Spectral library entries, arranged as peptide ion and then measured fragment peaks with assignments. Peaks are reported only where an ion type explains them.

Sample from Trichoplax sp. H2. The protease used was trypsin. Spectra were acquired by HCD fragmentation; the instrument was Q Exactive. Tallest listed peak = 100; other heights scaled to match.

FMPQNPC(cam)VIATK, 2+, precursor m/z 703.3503
{101.07, 33} imm Q
{120.08, 25} imm F
{129.10, 26} y1-H2O
{130.09, 20} y1-NH3
{147.11, 26} y1
{248.16, 18} y2
{251.12, 77} a2
{279.12, 15} b2
{319.20, 19} y3
{432.28, 9} y4
{555.78, 19} y10-NH3^2+
{564.30, 100} y10^2+
{788.43, 47} y7
{902.47, 45} y8
{1127.58, 47} y10
Posterior probability: 0.99

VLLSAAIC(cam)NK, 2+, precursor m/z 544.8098
{84.08, 11} imm K-NH3
{86.10, 100} imm L/I
{87.06, 2} imm N
{129.10, 19} y1-H2O
{130.09, 6} y1-NH3
{133.04, 4} imm C(cam)
{147.11, 10} y1
{157.13, 26} int AI-CO
{183.11, 1} int LS-H2O
{185.13, 9} int AI
{185.16, 33} a2
{201.12, 5} int LS
{213.16, 25} b2
{261.15, 4} y2
{343.20, 2} int LSAA
{404.16, 2} y3-NH3
{421.18, 6} y3
{534.27, 2} y4
{605.31, 6} y5
{676.34, 7} y6
{763.37, 11} y7
{876.46, 7} y8
Posterior probability: 0.99

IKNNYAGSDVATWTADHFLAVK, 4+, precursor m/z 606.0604
{242.07, 33} int GSD-H2O
{242.18, 25} b2
{246.18, 85} y2
{260.09, 23} int GSD
{317.22, 81} y3
{331.12, 27} int AGSD
{430.30, 23} y4
{501.27, 33} y9^2+
{585.80, 33} y10-NH3^2+
{594.31, 100} y10^2+
{644.83, 35} y11^2+
{680.36, 36} y12^2+
{714.43, 30} y6
{729.88, 23} y13^2+
{752.35, 86} b14-H2O^2+
{829.45, 36} y7
{900.49, 73} y8
{963.43, 66} b9
{1001.53, 94} y9
{1187.61, 38} y10
Posterior probability: 0.99

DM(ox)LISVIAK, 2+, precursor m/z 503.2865
{72.08, 15} imm V
{84.08, 16} imm K-NH3
{86.10, 100} imm L/I
{88.04, 4} a1
{129.10, 22} y1-H2O
{130.09, 8} y1-NH3
{147.11, 17} y1
{199.07, 12} b2-CH4SO
{200.14, 4} y2-H2O
{201.12, 9} y2-NH3
{218.15, 13} y2
{263.07, 32} b2
{282.18, 2} int ISV-H2O
{300.19, 5} int ISV
{312.16, 2} b3-CH4SO
{331.23, 6} y3
{376.15, 5} b3
{413.27, 4} y4-NH3
{471.28, 4} p-CH4SO^2+
{517.33, 15} y5
{630.42, 15} y6
{743.51, 11} y7
Posterior probability: 0.99

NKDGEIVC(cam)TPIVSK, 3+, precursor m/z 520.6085
{72.08, 87} imm V
{74.06, 19} y1^2+
{84.04, 12} imm E-H2O
{84.08, 36} imm K-NH3
{86.10, 100} imm L/I
{88.04, 5} imm D
{102.06, 9} imm E
{129.10, 39} y1-H2O
{130.09, 15} y1-NH3
{133.04, 15} imm C(cam)
{147.11, 22} y1
{171.08, 13} b3-NH3^2+
{234.14, 12} y2
{302.10, 6} int DGE
{310.21, 6} int PIV
{333.21, 11} y3
{543.35, 17} y5
{544.23, 11} b5
{644.40, 7} y6
{657.32, 20} b6
{804.42, 8} y7
Posterior probability: 0.99

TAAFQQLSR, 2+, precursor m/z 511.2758
{74.06, 23} a1
{84.04, 20} imm Q-NH3
{86.10, 100} imm L/I
{101.07, 24} imm Q
{120.08, 39} imm F
{145.10, 64} a2
{173.09, 64} b2
{175.12, 21} y1
{244.13, 25} b3
{262.15, 12} y2
{375.23, 14} y3
{503.29, 14} y4
{614.33, 5} y5-NH3
{631.35, 27} y5
{778.42, 21} y6
{849.46, 29} y7
Posterior probability: 0.99